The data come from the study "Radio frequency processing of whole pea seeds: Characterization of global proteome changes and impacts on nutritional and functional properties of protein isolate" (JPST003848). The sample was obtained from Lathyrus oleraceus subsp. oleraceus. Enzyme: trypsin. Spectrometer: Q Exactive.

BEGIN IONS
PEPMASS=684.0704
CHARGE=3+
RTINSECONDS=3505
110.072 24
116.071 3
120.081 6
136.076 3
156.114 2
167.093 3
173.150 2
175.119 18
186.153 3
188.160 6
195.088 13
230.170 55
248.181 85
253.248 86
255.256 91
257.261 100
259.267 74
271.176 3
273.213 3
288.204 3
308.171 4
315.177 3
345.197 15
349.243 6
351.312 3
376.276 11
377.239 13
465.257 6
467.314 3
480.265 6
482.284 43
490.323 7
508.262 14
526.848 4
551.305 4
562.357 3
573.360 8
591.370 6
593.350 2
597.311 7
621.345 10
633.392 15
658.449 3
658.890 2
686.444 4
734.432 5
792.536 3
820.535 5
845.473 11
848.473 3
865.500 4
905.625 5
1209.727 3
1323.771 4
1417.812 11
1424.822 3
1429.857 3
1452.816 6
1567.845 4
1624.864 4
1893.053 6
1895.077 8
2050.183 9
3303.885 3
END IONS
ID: (tmt)-DYILGGK(tmt)PDAWK(tmt)
Confidence in the match: 90%
Modifications: a TMT 6/10/11-plex tag on the N-terminus, a TMT 6/10/11-plex tag on K7 and a TMT 6/10/11-plex tag on K12; Molecular formula: C88[13C]12H155N18[15N]3O24; Monoisotopic mass: 2049.1867 Da; Mass error: +1.3 ppm; Matched intensity: 20%; Cleavages seen: 9 of 11; Organism: Pisum sativum; Residues the ladder does not order: P8-D9
Peak labels:
mz,ion
230.170,tag ion
345.197,b1
633.392,y3
508.262,b2
845.473,y5
1417.812,b9
376.276,y1
621.345,b3
2050.183,prec
480.265,a2
734.432,b4
562.357,y2
1429.857,y9
136.076,Imm-Y
848.473,b6
593.350,a3
658.890,y8++